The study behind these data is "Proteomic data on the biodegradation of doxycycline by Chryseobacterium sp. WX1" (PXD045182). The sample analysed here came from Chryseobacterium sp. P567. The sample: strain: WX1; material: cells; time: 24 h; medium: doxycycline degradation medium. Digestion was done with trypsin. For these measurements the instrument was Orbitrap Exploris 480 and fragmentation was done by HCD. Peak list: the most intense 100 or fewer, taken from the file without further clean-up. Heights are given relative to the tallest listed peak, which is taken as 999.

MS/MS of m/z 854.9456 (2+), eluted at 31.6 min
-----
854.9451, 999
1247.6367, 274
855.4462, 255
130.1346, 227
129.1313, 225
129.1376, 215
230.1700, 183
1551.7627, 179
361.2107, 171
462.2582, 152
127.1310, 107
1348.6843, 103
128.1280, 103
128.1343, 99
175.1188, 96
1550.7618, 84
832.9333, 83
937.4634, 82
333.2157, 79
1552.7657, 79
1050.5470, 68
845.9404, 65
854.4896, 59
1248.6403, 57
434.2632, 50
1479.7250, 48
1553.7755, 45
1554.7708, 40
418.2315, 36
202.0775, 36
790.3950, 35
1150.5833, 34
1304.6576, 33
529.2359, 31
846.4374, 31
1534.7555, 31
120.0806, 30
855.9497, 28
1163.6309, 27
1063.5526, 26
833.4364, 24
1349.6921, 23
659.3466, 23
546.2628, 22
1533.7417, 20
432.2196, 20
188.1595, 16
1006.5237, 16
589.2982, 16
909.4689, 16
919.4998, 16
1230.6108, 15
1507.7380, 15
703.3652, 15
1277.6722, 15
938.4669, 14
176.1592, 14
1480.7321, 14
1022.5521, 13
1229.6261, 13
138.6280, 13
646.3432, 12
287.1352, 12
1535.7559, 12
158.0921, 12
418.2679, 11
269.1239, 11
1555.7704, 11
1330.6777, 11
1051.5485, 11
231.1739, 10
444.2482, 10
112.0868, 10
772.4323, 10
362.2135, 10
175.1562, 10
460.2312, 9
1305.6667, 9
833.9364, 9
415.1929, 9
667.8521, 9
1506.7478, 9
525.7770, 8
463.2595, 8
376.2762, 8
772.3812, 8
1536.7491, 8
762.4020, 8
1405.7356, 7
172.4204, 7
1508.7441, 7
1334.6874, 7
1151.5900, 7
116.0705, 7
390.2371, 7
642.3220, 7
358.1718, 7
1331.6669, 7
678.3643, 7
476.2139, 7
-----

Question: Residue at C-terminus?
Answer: R (arginine).

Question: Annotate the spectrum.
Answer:
112.09: Imm-R-NH3
120.08: Imm-F
127.13: reporter
128.13: reporter
128.13: reporter
129.13: reporter
129.14: reporter
130.13: reporter
158.09: y1-NH3
175.12: y1
230.17: whole tag
231.17: whole tag M+1
287.14: y2-NH3
333.22: a1
358.17: y3-NH3
361.21: b1
362.21: b1 M+1
415.19: y4-NH3
432.22: y4
434.26: a2
444.25: b2-H2O
462.26: b2
463.26: b2 M+1
476.21: int. PSGSF
529.24: y5-NH3
546.26: y5
589.30: int. PSGSFI
642.32: y6-NH3
646.34: b4
659.35: y6
703.37: b5
762.40: a6
772.38: b6-H2O
772.43: y7
790.40: b6
845.94: precursor-H2O++
846.44: precursor-H2O++ M+1
854.95: precursor++
855.45: precursor++ M+1
855.95: precursor++ M+2
909.47: a7
919.50: y8
937.46: b7
938.47: b7 M+1
1006.52: y9
1022.55: a8
1050.55: b8
1051.55: b8 M+1
1063.55: y10
1150.58: y11
1151.59: y11 M+1
1163.63: b9
1229.63: y12-H2O
1230.61: y12-NH3
1247.64: y12
1248.64: y12 M+1
1277.67: b10
1330.68: y13-H2O
1334.69: b11
1348.68: y13
1349.69: y13 M+1
1405.74: b12

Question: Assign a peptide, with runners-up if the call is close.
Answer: [+229.1629]-MTPSGSFIINGAER
Confidence: firm

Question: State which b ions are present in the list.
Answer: b1, b2, b4, b5, b6, b7, b8, b9, b10, b11 and b12.